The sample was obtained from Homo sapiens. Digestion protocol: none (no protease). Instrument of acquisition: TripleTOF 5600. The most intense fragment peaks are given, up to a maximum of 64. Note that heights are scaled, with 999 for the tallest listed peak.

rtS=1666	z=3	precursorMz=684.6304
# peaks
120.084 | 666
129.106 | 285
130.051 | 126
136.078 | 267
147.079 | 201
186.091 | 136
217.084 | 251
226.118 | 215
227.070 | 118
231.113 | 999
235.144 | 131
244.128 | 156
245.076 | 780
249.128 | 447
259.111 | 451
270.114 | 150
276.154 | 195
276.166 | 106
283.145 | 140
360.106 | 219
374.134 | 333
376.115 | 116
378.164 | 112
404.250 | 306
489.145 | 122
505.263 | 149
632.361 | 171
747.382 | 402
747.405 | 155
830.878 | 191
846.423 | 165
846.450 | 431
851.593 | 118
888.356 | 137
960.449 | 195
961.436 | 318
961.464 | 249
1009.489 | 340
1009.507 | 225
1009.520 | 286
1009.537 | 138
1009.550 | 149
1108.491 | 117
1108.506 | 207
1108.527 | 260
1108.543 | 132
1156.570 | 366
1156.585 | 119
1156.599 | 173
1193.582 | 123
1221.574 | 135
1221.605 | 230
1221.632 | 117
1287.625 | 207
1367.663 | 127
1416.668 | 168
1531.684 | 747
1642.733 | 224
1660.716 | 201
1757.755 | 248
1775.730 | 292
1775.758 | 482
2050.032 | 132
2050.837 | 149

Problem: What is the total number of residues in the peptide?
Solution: 16 residues long.

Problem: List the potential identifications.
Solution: EFDEDEMFYVDLDKKE
Certainty: 0.99
Other possibilities: -

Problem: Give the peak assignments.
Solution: 276.154 [y2] | 404.250 [y3] | 632.361 [y5] | 747.382 [y6] | 846.450 [y7] | 1009.520 [y8] | 505.263 [y8^2] | 1156.585 [y9] | 1287.625 [y10] | 1416.668 [y11] | 1531.684 [y12] | 1660.716 [y13] | 830.878 [y13^2] | 1775.758 [y14] | 130.051 [y1-H2O] | 1642.733 [y13-H2O] | 1757.755 [y14-H2O] | 259.111 [b2-H2O] | 374.134 [b3-H2O] | 376.115 [internal-DEM] | 378.164 [internal-YVD] | 489.145 [internal-DEDE] | 136.078 [Y immonium]

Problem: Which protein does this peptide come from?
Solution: HLA class II histocompatibility antigen, DP alpha 1 chain (HLA-DPA1, P20036), residues 56 to 71.

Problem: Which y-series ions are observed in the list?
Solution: y2, y3, y5, y6, y7, y8, y9, y10, y11, y12, y13 and y14.

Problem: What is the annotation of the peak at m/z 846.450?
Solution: The peak at m/z 846.450 is the ion y7, which here means the last 7 residues (VDLDKKE), charge 1+.

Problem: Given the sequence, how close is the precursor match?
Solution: From the calculated m/z, 684.6312, an error of -1.2 ppm follows.